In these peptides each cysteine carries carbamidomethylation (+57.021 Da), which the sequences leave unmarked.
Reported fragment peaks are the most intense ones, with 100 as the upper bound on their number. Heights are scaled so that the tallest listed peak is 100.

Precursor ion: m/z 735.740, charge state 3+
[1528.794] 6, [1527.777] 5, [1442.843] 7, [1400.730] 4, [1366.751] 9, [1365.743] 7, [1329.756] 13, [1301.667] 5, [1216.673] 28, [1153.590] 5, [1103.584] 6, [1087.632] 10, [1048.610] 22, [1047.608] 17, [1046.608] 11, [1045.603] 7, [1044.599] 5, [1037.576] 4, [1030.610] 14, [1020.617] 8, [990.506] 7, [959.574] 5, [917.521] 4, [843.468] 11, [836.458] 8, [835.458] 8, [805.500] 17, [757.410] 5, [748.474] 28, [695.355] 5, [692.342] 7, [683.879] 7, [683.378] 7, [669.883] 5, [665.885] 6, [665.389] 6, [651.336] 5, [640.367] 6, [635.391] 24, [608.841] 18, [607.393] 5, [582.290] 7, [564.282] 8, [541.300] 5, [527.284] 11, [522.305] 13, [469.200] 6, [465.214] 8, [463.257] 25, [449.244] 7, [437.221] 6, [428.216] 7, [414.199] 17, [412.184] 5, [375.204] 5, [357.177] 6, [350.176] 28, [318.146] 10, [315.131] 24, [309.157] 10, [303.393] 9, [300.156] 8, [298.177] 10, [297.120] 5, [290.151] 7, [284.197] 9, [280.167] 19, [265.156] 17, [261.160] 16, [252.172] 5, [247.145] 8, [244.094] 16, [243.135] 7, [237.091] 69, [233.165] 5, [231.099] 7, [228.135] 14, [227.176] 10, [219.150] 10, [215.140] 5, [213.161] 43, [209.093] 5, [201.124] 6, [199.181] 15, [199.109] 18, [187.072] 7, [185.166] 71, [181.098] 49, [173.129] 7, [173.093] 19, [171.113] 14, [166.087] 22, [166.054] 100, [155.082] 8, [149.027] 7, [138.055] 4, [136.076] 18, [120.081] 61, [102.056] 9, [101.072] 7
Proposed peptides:
1) ILGTHIIGPGAGELINEAVLAM[Oxidation]: 99%
Molecular formula: C98H165N25O30S
Matched intensity: 40%
Specificity: one end was not made by the enzyme
Fragment matches:
102.06 E immonium
166.05 y1
173.09 y2-CH4SO
199.18 a2
227.18 b2
237.09 y2
284.20 b3
297.12 int. NEA-H2O
300.16 int. GEL
315.13 int. NEA
350.18 y3
357.18 int. INE
412.18 int. PGAGE
414.20 int. NEAV
428.22 int. INEA
449.24 y4
522.31 b5
607.39 a6
608.84 b13²⁺
635.39 b6
665.39 b14²⁺
665.89 b14²⁺ 13C
748.47 b7
805.50 b8
843.47 b17²⁺
959.57 b10
1030.61 b11
1087.63 b12
1216.67 b13
1329.76 b14
1442.84 b15

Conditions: This one is from Drosophila melanogaster. Proteolysis: trypsin. Fragmentation: HCD.